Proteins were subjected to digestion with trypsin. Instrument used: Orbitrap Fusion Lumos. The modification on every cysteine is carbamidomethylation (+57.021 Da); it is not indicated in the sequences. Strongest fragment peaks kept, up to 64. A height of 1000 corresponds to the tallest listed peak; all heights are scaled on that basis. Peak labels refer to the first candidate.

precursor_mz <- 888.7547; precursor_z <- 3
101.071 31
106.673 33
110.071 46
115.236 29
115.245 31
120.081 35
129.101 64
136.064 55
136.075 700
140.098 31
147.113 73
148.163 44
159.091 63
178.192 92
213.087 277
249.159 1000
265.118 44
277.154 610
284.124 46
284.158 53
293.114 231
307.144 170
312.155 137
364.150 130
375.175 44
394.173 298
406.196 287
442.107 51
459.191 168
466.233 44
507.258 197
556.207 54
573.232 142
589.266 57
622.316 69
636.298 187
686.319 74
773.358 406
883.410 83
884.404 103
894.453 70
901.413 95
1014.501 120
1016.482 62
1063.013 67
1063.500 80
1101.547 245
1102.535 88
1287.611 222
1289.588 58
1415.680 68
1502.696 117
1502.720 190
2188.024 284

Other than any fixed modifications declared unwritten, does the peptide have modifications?
Yes, the peptide carries oxidation on M8.

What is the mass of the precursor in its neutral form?
The expression (m/z − 1.00728) × 3 evaluates to 2663.242 Da.

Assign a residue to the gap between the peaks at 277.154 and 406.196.
The separation is 129.042, consistent with glutamate (E) at residue mass 129.043.

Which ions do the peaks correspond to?
147.11: y1
307.14: y2
394.17: y3
507.26: y4
636.30: y5
773.36: y6
901.41: y7
1014.50: y8
1101.55: y9
1287.61: y10
1415.68: y11
1502.70: y12
2188.02: y18
277.15: b2
406.20: b3
129.10: y1-H2O
883.41: y7-H2O
884.40: y7-NH3
249.16: a2
213.09: int. PD
265.12: int. YE-CO
284.12: int. APD
293.11: int. YE
312.16: int. PDV
364.15: int. YEA
459.19: int. PDVM[Oxidation]
573.23: int. PDVM[Oxidation]N
686.32: int. PDVM[Oxidation]NL
101.07: imm(Q)
110.07: imm(H)
136.08: imm(Y)
159.09: imm(W)

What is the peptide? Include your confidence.
IYEAPDVM[Oxidation]NLSQWSLQHEISCK
Match confidence: 99%

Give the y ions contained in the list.
y1, y2, y3, y4, y5, y6, y7, y8, y9, y10, y11, y12 and y18.

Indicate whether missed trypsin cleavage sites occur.
None.